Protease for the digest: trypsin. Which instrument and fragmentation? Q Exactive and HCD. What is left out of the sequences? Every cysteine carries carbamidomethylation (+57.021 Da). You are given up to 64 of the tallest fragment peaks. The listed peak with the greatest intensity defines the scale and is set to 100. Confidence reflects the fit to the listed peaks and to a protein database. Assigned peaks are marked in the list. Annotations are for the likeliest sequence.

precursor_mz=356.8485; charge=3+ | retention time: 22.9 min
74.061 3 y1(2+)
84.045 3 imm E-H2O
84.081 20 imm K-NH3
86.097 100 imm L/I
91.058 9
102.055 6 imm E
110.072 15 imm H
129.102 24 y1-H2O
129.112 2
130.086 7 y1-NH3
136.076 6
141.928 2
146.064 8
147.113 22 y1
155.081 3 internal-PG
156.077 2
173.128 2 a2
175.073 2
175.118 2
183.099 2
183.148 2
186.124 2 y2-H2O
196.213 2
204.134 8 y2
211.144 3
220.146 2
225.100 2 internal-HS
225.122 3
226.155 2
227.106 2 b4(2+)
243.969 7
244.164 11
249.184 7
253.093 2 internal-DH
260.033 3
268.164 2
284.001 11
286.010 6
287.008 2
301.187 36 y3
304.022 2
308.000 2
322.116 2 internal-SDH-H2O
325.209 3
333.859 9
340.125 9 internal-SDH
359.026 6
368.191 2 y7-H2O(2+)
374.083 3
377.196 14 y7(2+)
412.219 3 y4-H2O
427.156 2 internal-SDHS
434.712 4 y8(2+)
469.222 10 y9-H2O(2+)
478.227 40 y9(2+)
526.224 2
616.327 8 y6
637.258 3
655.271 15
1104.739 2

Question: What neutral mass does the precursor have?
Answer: 1067.524 Da, i.e. (m/z − 1.00728) × 3.

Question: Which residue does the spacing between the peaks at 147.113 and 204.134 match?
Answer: The residue matching the gap of 57.021 is glycine (G), residue mass 57.021.

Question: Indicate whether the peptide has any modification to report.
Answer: Modifications to report: none.

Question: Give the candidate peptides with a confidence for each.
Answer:
  LSDHSVEPGK (confident)